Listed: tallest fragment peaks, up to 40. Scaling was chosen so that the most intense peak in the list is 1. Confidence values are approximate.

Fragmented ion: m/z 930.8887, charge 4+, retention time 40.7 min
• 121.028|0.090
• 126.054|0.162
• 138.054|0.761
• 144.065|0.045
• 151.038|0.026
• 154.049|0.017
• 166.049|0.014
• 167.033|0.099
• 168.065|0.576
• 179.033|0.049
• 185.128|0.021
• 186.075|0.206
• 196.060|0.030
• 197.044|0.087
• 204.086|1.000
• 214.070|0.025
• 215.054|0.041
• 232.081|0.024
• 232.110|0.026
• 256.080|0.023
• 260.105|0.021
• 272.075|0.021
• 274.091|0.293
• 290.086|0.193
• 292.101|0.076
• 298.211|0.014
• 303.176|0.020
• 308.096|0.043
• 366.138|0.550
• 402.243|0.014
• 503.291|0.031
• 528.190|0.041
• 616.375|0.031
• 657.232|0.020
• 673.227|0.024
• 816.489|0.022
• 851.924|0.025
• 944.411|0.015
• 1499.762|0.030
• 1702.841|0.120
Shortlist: {"C[Carbamidomethyl]VYN[Glycan:HexNAc4Hex5NeuAc1NeuGc1]FSILTVQR": 0.90}
PTMs: carbamidomethylation on C1 and an N-glycan of composition HexNAc4Hex5NeuAc1NeuGc1 on N4
Monoisotopic mass: 3719.5276 Da
Precursor mass error: -0.5 ppm
Explained intensity: 84%
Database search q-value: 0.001
Organism: Equus caballus
Order taken from the database: C1-V2, Y3-F5, S6-I7, Q11-R12
Marked peaks: 303.176: y2 | 402.243: y3 | 503.291: y4 | 616.375: y5 | 816.489: y7 | 260.105: b2 | 232.110: a2 | 138.054: HexNAc fragment oxonium | 144.065: HexNAc fragment oxonium | 168.065: HexNAc-2H2O oxonium | 186.075: HexNAc-H2O oxonium | 204.086: HexNAc oxonium | 274.091: NeuAc-H2O oxonium | 290.086: NeuGc-H2O oxonium | 292.101: NeuAc oxonium | 308.096: NeuGc oxonium | 366.138: HexHexNAc oxonium | 528.190: Hex2HexNAc oxonium | 657.232: HexHexNAcNeuAc oxonium | 851.924: Y1^2 | 1499.762: Y0 | 1702.841: Y1

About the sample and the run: The sample was prepared from Equus caballus. The study compares the protein composition and the site-specific N-glycosylation of four commercial pregnant mare serum gonadotropin (equine chorionic gonadotropin) products by proteomics. Each product is one run, analysed for protein identification and glycopeptides. For digestion, trypsin was used. Instrument for these spectra: Q Exactive.